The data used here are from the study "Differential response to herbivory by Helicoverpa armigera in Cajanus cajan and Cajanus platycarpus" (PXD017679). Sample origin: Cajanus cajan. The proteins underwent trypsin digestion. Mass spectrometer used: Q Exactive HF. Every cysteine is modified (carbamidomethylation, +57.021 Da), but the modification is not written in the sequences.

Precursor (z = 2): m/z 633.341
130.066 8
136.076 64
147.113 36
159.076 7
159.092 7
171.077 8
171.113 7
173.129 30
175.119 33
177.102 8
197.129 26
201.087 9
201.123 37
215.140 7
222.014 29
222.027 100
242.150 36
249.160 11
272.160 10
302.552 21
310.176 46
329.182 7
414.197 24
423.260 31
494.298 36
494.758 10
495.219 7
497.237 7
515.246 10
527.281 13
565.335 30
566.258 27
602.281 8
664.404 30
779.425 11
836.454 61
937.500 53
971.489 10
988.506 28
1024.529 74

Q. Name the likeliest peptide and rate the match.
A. GALSTGDVAALYK 0.99

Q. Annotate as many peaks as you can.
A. immonium Y 136.076, y1 147.113, TG internal 159.076, VA internal 171.113, LS-28 internal 173.129, LS internal 201.123, b3 242.150, ALS internal 272.160, y2 310.176, b4 329.182, y3 423.260, y4 494.298, y5 565.335, b7 602.281, y6 664.404, y7 779.425, y8 836.454, y9 937.500, y10 1024.529

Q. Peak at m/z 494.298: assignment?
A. The peak at m/z 494.298 is the ion y4, which here means the last 4 residues (ALYK), charge 1+.

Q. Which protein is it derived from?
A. Mitochondrial outer membrane protein porin 2 (KK1_025692, A0A151SC81), residues 49 to 61.

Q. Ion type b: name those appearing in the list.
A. b3, b4 and b7.

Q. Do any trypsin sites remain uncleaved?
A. No, none.